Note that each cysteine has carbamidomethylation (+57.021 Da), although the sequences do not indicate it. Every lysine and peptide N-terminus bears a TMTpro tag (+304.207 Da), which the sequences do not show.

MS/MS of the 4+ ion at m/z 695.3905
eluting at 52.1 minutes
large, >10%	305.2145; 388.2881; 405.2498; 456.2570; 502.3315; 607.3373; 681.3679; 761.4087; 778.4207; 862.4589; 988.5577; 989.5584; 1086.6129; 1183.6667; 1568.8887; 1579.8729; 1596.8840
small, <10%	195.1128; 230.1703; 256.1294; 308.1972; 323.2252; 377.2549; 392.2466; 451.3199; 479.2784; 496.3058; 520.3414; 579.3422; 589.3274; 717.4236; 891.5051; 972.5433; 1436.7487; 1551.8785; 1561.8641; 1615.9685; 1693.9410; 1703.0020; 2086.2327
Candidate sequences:
1. SSQPGTSQSKPPPLPPQPPSR [0.99]
Mods: only the fixed ones | Chemical formula: C110[13C]14H202N30[15N]4O37 | Monoisotopic mass: 2777.5321 Da | Matched intensity: 66% | Backbone bonds with an ion: 12 of 20 | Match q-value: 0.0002
What each peak is:
- y4, 456.2570
- y6, 681.3679
- y7, 778.4207
- y8, 891.5051
- y9, 988.5577
- y18++, 1086.6129
- b1, 392.2466
- b2, 479.2784
- b3, 607.3373
- b5, 761.4087
- b6, 862.4589
- b10, 1596.8840
- b11, 1693.9410
- b3-H2O, 589.3274
- a3, 579.3422
- a10, 1568.8887
- int. PP, 195.1128
- int. PGT, 256.1294
- int. PPL, 308.1972
- int. PPPL, 405.2498
- int. SK-H2O, 502.3315
- int. SK, 520.3414
- cleaved tag, 305.2145

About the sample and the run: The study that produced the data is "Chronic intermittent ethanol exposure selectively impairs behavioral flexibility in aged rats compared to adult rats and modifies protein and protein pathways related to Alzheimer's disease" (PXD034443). Origin (species): Rattus norvegicus. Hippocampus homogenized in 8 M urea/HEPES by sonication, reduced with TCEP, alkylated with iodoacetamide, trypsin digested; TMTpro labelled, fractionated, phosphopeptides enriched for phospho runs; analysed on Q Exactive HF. Sample details: material: hippocampus; time: young adult (8 weeks old at start); tmt mix: ethanol gavage and water gavage rats; fraction: 7. The peptides come from proteins digested with trypsin. MS/MS acquired on Q Exactive HF.